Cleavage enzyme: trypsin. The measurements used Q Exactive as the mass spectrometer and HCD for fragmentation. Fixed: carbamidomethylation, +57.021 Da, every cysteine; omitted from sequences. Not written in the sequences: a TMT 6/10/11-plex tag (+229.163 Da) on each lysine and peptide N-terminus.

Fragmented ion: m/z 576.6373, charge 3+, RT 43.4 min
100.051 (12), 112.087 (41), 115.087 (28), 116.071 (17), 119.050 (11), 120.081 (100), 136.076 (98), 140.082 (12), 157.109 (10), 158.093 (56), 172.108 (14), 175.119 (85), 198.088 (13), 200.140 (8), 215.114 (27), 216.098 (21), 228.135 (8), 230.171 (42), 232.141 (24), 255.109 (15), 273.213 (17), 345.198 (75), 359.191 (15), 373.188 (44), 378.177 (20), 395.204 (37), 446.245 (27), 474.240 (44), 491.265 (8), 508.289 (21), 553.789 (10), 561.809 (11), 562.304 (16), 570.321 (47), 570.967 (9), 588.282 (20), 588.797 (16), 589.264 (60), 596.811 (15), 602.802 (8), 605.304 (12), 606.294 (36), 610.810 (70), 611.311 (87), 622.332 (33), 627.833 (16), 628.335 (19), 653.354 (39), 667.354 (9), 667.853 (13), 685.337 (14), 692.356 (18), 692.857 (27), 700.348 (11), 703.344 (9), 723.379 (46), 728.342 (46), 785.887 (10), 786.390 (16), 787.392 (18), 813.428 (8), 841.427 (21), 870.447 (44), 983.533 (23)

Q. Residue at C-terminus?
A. It is arginine (R).

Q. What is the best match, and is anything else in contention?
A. DEDRIFTNLYGR (99%)

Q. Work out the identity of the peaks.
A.
m/z 175.119: y1
m/z 232.141: y2
m/z 395.204: y3
m/z 508.289: y4
m/z 622.332: y5
m/z 723.379: y6
m/z 870.447: y7
m/z 983.533: y8
m/z 570.321: y9++
m/z 627.833: y10++
m/z 692.356: y11++
m/z 345.198: b1
m/z 474.240: b2
m/z 589.264: b3
m/z 373.188: b4++
m/z 553.789: b7++
m/z 610.810: b8++
m/z 667.354: b9++
m/z 157.109: y1-H2O
m/z 158.093: y1-NH3
m/z 215.114: y2-NH3
m/z 378.177: y3-NH3
m/z 491.265: y4-NH3
m/z 605.304: y5-NH3
m/z 561.809: y9-NH3++
m/z 728.342: b4-NH3
m/z 841.427: b5-NH3
m/z 446.245: a2
m/z 198.088: internal TN-H2O
m/z 200.140: internal NL-CO
m/z 216.098: internal TN
m/z 228.135: internal NL
m/z 112.087: immonium R-NH3
m/z 120.081: immonium F
m/z 136.076: immonium Y
m/z 230.171: tag ion
m/z 611.311: b8++ iso1
m/z 628.335: y10++ iso1
m/z 667.853: b9++ iso1
m/z 692.857: y11++ iso1

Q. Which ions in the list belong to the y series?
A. y1, y2, y3, y4, y5, y6, y7, y8, y9, y10 and y11.

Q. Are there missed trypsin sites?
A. Missed cleavage count: 1; located after R4.

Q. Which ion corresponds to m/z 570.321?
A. m/z: 570.321 | Ion: y9++ | Description: the last 9 residues (RIFTNLYGR), charge 2+